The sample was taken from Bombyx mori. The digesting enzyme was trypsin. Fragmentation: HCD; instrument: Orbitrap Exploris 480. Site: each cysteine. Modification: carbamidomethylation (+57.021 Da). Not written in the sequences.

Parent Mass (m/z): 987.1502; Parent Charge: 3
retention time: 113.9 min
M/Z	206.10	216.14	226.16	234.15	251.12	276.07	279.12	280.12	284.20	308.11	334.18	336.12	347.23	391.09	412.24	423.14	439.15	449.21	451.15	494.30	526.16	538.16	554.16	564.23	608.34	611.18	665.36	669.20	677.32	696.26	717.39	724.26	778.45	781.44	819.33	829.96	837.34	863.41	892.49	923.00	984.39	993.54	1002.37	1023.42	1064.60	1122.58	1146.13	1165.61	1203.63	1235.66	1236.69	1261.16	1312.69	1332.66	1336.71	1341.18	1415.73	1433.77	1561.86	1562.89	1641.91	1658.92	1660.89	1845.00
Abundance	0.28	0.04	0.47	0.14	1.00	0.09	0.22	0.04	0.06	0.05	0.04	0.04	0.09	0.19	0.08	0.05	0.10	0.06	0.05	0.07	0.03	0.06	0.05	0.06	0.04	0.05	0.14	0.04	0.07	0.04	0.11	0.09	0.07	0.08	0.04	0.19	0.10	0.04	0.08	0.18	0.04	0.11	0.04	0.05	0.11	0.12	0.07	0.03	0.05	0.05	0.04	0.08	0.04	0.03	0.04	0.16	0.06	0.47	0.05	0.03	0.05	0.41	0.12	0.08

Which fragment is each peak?
216.14  y2-H2O
226.16  internal PK
234.15  y2
251.12  a2
276.07  internal CD
279.12  b2
280.12  internal FC-CO
284.20  internal GLL
308.11  internal FC
334.18  internal YGL
336.12  internal DYG
347.23  y3
391.09  internal CDD
412.24  internal WPK
423.14  internal FCD
439.15  b3
449.21  internal DYGL
451.15  internal DDYG
494.30  y4
538.16  internal FCDD
608.34  y5
665.36  y6
669.20  b5
717.39  y13++
778.45  y7
781.44  y14++
829.96  y15++
892.49  y8
923.00  y16++
993.54  y9
1002.37  b8
1064.60  y19++
1122.58  y10
1146.13  y20++
1235.66  y11
1261.16  y22++
1332.66  y23-NH3++
1336.71  y12
1341.18  y23++
1433.77  y13
1561.86  y14
1658.92  y15
1845.00  y16

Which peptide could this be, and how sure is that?
#1 MFCDDYGLLWPKPTIETNLGNFLSK 99%

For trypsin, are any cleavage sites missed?
None were missed.

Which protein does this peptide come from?
Chitooligosaccharidolytic beta-N-acetylglucosaminidase (P49010), residues 59 to 83 (other genes whose proteins hold it: 1).

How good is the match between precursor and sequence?
Calculated m/z 987.1505 implies an error of -0.3 ppm.